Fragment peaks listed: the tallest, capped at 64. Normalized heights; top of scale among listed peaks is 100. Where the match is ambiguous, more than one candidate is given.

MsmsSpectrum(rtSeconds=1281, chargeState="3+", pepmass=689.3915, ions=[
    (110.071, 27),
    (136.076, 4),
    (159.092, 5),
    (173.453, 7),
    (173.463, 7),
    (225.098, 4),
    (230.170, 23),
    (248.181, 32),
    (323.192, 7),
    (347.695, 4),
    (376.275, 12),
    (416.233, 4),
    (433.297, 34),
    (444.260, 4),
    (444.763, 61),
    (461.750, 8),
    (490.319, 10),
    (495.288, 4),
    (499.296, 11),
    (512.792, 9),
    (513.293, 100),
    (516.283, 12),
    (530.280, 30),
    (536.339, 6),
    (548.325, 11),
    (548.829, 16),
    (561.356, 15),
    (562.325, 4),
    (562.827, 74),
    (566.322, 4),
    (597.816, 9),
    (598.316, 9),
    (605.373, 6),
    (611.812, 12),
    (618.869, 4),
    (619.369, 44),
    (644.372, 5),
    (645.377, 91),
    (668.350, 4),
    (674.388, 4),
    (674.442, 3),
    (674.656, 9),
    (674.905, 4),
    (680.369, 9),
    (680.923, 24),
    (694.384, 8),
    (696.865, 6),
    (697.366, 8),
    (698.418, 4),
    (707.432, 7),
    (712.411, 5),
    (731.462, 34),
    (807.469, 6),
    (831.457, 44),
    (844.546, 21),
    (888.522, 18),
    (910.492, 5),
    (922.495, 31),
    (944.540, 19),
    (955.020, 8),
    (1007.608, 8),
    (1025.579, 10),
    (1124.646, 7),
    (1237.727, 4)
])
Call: [+229.1629]-HQAQIDHYLGLANK[+229.1629]
Conf.: 0.99
Mods: a TMT 6/10/11-plex tag on the N-terminus and a TMT 6/10/11-plex tag on K14
Error: +2.5 ppm
Explained intensity: 27%
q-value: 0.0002
Protein match: Reticulon-4 (RTN4, Q9NQC3)
Measured neutral mass: 2065.153 Da
Fragment ions:
mz,ion
110.071,H immonium
136.076,Y immonium
230.170,whole tag
347.695,b4++
376.275,y1
461.750,b6++
490.319,y2
495.288,b2
530.280,b7++
561.356,y3
566.322,b3
611.812,b8++
668.350,b9++
674.442,y4
694.384,b4
696.865,b10++
697.366,b10++ isotope
731.462,y5
807.469,b5
844.546,y6
922.495,b6
1007.608,y7

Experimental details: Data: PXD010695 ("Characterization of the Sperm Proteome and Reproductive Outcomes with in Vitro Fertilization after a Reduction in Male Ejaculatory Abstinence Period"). Sample from Homo sapiens. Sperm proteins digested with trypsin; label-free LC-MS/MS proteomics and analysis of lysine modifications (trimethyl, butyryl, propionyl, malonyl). The sample: material: sperm from semen; clinical group: normal. The digesting enzyme was trypsin. Setup: Orbitrap Fusion, HCD.